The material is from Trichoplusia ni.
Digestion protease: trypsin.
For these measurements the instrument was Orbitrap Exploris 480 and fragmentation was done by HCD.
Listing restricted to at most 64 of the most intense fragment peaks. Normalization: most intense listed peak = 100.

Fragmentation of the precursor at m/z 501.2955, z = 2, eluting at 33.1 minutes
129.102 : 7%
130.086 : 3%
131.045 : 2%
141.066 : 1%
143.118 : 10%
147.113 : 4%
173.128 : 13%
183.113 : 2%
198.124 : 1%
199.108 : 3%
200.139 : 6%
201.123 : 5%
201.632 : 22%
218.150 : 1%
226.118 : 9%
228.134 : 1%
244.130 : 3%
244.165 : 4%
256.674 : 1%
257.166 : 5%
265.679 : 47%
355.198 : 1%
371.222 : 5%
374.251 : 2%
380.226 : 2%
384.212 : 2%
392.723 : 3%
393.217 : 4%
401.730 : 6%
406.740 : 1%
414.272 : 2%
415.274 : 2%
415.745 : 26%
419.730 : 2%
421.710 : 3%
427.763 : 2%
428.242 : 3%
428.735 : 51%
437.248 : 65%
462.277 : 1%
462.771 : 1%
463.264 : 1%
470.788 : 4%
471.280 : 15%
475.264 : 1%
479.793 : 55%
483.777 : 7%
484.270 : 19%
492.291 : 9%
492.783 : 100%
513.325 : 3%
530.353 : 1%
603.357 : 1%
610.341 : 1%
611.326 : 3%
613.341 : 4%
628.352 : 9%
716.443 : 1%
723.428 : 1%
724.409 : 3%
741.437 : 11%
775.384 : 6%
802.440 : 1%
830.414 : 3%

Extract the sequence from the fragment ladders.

Neutral mass 1000.576 Da (precursor m/z 501.2955, 2+).

From a start of water plus a proton (19.018), the y ions read from the C-terminal end:
y1 147.113: +128.095 = K
y2 218.150: +71.037 = A
y3 374.251: +156.101 = R
y4 530.353: +156.102 = R
Whole peptide (MH+) minus the last y ion: 471.23 = residues not identified by this step

Starting from a proton (1.007), the b series reads from the N-terminus:
b1 131.045: +130.038 = S with the terminal +43.01
b2 244.130: +113.085 = L/I

The complement of y 530.353 lies 228.11 from b 244.130: possibly D + L/I, or E + V, or M + P

Partial sequence: [Carbamyl]-SL[228.11 Da]RRAK. Any L could be I.

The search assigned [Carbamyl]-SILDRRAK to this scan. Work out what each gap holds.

LD accounts for the 228.11 gap (calc. 228.111).
Peptide mass: 1000.578 Da (calculated).

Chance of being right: 0.90
Fragment assignments: {"147.113": "y1", "218.150": "y2", "374.251": "y3", "530.353": "y4", "265.679": "y4(2+)", "131.045": "b1", "244.130": "b2", "392.723": "b6(2+)", "428.242": "b7(2+)", "129.102": "y1-H2O", "130.086": "y1-NH3", "200.139": "y2-H2O", "201.123": "y2-NH3", "513.325": "y4-NH3", "257.166": "y4-NH3(2+)", "741.437": "y6-NH3", "371.222": "y6-NH3(2+)", "427.763": "y7-NH3(2+)", "226.118": "b2-H2O", "384.212": "b6-NH3(2+)", "419.730": "b7-NH3(2+)", "492.291": "precursor-H2O(2+)", "492.783": "precursor-NH3(2+)"}